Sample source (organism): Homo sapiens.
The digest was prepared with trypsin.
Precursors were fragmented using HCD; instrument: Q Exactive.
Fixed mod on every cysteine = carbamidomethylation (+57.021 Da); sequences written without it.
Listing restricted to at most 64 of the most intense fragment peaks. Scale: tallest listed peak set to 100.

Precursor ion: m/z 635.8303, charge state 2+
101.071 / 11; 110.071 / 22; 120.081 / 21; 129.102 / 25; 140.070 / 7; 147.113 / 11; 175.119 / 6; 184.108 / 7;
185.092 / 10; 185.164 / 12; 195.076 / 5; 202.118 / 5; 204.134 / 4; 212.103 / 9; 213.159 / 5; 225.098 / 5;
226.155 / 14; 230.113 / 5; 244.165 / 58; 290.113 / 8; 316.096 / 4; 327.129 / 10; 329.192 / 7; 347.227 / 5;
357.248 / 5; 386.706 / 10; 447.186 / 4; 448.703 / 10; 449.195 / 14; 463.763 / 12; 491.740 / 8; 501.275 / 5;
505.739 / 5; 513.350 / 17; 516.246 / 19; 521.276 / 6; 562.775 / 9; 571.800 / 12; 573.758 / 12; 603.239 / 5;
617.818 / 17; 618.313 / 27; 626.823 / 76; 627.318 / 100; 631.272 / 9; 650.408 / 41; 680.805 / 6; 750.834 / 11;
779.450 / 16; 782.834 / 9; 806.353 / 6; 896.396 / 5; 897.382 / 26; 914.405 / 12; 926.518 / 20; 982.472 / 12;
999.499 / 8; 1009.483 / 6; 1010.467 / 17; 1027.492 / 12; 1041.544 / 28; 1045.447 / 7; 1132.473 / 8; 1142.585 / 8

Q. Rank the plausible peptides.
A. QTDFEHRIPK (0.99)

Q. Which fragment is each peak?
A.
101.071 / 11 a1; 110.071 / 22 immonium H; 120.081 / 21 immonium F; 129.102 / 25 y1-H2O; 140.070 / 7 ?; 147.113 / 11 y1; 175.119 / 6 ?; 184.108 / 7 ?;
185.092 / 10 ?; 185.164 / 12 ?; 195.076 / 5 ?; 202.118 / 5 a2; 204.134 / 4 ?; 212.103 / 9 b2-H2O; 213.159 / 5 ?; 225.098 / 5 ?;
226.155 / 14 y2-H2O; 230.113 / 5 b2; 244.165 / 58 y2; 290.113 / 8 ?; 316.096 / 4 ?; 327.129 / 10 b3-H2O; 329.192 / 7 ?; 347.227 / 5 ?;
357.248 / 5 y3; 386.706 / 10 ?; 447.186 / 4 ?; 448.703 / 10 b7-H2O^2; 449.195 / 14 b7-NH3^2; 463.763 / 12 y7^2; 491.740 / 8 ?; 501.275 / 5 ?;
505.739 / 5 b8-NH3^2; 513.350 / 17 y4; 516.246 / 19 ?; 521.276 / 6 y8^2; 562.775 / 9 b9^2; 571.800 / 12 y9^2; 573.758 / 12 ?; 603.239 / 5 b5-H2O;
617.818 / 17 ?; 618.313 / 27 ?; 626.823 / 76 precursor-H2O^2; 627.318 / 100 precursor-NH3^2; 631.272 / 9 ?; 650.408 / 41 y5; 680.805 / 6 ?; 750.834 / 11 ?;
779.450 / 16 y6; 782.834 / 9 ?; 806.353 / 6 ?; 896.396 / 5 b7-H2O; 897.382 / 26 b7-NH3; 914.405 / 12 b7; 926.518 / 20 y7; 982.472 / 12 ?;
999.499 / 8 a8; 1009.483 / 6 b8-H2O; 1010.467 / 17 b8-NH3; 1027.492 / 12 b8; 1041.544 / 28 y8; 1045.447 / 7 ?; 1132.473 / 8 ?; 1142.585 / 8 y9